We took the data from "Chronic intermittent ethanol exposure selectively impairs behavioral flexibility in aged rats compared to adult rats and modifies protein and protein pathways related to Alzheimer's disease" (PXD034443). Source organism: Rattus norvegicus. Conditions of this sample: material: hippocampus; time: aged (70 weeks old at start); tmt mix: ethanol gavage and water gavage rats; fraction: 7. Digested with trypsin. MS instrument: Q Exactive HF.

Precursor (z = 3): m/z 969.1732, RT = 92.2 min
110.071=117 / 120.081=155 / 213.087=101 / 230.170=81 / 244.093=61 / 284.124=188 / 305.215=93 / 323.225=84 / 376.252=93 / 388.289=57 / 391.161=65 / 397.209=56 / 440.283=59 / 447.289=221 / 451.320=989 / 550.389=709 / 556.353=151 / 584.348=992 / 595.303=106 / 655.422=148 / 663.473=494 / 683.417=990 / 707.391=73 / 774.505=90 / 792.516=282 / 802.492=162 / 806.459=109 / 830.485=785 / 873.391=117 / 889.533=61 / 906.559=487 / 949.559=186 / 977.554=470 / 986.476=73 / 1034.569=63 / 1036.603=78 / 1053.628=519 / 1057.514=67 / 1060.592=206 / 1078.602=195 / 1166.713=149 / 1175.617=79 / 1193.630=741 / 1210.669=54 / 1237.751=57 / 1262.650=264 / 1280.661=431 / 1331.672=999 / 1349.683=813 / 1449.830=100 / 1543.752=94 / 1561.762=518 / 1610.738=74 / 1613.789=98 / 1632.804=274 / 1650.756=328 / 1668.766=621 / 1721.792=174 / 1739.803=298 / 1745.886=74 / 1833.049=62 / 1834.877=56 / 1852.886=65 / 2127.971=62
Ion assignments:
451.320: y1 +K(tmtpro)
550.389: y2 +V
663.473: y3 +L
792.516: y4 +E
906.559: y5 +N
1053.628: y6 +F
1166.713: y7 +L
1237.751: y8 +A
376.252: b1 +(tmtpro)-A
447.289: b2 +A
584.348: b3 +H
683.417: b4 +V
830.485: b5 +F
977.554: b6 +F
1078.602: b7 +T
1193.630: b8 +D
1280.661: b9 +S
1668.766: b12 +C(cam)P(ox)D
1739.803: b13 +A
1852.886: b14 +L
774.505: y4-H2O
889.533: y5-NH3
1036.603: y6-NH3
1060.592: b7-H2O
1175.617: b8-H2O
1262.650: b9-H2O
1650.756: b12-H2O
1721.792: b13-H2O
1834.877: b14-H2O
556.353: a3
655.422: a4
802.492: a5
949.559: a6
244.093: internal NE
391.161: internal FNE
110.071: H immonium
120.081: F immonium
305.215: tag ion
ID: (tmtpro)-AAHVFFTDSC(cam)P(ox)DALFNELVK(tmtpro)
Estimated confidence: fair
Measured neutral mass: 2904.498 Da